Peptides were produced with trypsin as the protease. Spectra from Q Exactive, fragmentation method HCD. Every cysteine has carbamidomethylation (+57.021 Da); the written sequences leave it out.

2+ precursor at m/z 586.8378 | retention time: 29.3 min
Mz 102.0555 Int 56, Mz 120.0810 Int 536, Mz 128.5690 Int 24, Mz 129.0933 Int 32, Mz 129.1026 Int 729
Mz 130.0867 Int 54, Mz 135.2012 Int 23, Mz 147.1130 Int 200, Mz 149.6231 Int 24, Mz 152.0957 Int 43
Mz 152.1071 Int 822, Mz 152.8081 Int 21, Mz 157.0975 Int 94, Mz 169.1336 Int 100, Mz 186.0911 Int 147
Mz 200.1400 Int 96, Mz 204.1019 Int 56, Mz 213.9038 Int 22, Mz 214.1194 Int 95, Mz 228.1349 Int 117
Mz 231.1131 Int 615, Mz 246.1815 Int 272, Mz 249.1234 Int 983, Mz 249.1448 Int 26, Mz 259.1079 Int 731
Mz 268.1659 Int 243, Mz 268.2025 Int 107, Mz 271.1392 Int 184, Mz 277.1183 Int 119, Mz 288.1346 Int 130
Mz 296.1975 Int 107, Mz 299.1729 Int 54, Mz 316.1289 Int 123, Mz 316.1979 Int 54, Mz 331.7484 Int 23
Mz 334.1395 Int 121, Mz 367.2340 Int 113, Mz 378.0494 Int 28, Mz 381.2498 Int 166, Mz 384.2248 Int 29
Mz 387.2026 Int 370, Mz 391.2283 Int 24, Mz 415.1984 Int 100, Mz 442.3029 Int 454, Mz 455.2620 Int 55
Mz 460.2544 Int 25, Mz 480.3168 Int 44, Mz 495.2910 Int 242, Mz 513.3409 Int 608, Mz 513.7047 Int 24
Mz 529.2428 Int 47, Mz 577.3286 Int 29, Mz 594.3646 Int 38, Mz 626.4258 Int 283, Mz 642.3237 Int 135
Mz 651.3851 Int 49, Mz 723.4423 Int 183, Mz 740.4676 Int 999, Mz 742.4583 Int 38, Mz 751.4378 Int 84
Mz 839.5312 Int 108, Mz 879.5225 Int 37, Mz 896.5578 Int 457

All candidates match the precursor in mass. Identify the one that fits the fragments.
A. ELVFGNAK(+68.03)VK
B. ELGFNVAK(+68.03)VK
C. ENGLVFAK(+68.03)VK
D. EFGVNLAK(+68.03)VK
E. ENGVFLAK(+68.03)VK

D.

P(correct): 99%
Fragment ions:
102.0555  a1
120.0810  imm. F
129.1026  y1-H2O
130.0867  y1-NH3
147.1130  y1
157.0975  internal-GV
200.1400  internal-NL-CO
214.1194  internal-VN
228.1349  internal-NL
246.1815  y2
249.1234  a2
259.1079  b2-H2O
268.1659  internal-AK(+68.03)
268.2025  internal-K(+68.03)V-CO
271.1392  internal-GVN
277.1183  b2
296.1975  internal-K(+68.03)V
299.1729  internal-NLA
316.1289  b3-H2O
334.1395  b3
367.2340  internal-AK(+68.03)V
381.2498  internal-LAK(+68.03)
384.2248  internal-GVNL
415.1984  b4-H2O
442.3029  y3
480.3168  internal-LAK(+68.03)V
495.2910  internal-NLAK(+68.03)
513.3409  y4
529.2428  b5-H2O
626.4258  y5
642.3237  b6-H2O
723.4423  y6-NH3
740.4676  y6
839.5312  y7
879.5225  y8-NH3
896.5578  y8